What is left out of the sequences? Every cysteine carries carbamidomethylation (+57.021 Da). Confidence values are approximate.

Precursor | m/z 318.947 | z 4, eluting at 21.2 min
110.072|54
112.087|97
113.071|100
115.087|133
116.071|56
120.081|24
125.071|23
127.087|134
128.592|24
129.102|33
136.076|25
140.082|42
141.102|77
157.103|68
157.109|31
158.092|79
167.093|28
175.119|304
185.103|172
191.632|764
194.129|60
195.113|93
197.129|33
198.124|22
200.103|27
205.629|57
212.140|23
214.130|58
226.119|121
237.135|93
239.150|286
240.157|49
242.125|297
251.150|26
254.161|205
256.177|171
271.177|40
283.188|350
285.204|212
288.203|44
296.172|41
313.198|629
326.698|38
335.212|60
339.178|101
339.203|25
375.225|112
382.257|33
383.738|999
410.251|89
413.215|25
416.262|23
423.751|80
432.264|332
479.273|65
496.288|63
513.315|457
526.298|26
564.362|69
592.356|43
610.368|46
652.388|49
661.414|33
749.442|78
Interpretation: VRGPPPRPQLR, probability 99%
Modifications: none | Theoretical neutral mass: 1271.7575 Da | Explained intensity: 64% | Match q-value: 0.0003 | Protein match: Alpha-1-B glycoprotein (A1BG, F6VJR6) | Species: Equus caballus | Residues the ladder does not order: V1-R2
Assignments:
110.072|54 ?
112.087|97 imm R-NH3
113.071|100 ?
115.087|133 ?
116.071|56 ?
120.081|24 b2-NH3²⁺
125.071|23 ?
127.087|134 ?
128.592|24 b2²⁺
129.102|33 ?
136.076|25 ?
140.082|42 ?
141.102|77 ?
157.103|68 b3²⁺
157.109|31 y1-H2O
158.092|79 y1-NH3
167.093|28 ?
175.119|304 y1
185.103|172 ?
191.632|764 ?
194.129|60 ?
195.113|93 internal-PP
197.129|33 ?
198.124|22 internal-PQ-CO
200.103|27 ?
205.629|57 b4²⁺
212.140|23 ?
214.130|58 internal-RG
226.119|121 internal-PQ
237.135|93 ?
239.150|286 b2-NH3
240.157|49 ?
242.125|297 ?
251.150|26 ?
254.161|205 internal-PR
256.177|171 b2
271.177|40 y2-NH3
283.188|350 ?
285.204|212 a3
288.203|44 y2
296.172|41 b3-NH3
313.198|629 b3
326.698|38 y5-NH3²⁺
335.212|60 y5²⁺
339.178|101 ?
339.203|25 internal-PQL
375.225|112 y6-NH3²⁺
382.257|33 a4
383.738|999 y6²⁺
410.251|89 b4
413.215|25 ?
416.262|23 y3
423.751|80 y7-NH3²⁺
432.264|332 y7²⁺
479.273|65 internal-PRPQ
496.288|63 y4-NH3
513.315|457 y4
526.298|26 ?
564.362|69 ?
592.356|43 internal-PRPQL
610.368|46 ?
652.388|49 y5-NH3
661.414|33 ?
749.442|78 y6-NH3

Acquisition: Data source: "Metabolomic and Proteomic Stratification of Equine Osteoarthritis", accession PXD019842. The analysed material came from Equus caballus. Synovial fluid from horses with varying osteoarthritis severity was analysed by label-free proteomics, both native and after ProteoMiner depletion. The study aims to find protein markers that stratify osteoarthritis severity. Conditions of this sample: material: synovial fluid; extract: native (no depletion). The proteins were cleaved with trypsin. Analysis was carried out on Q Exactive.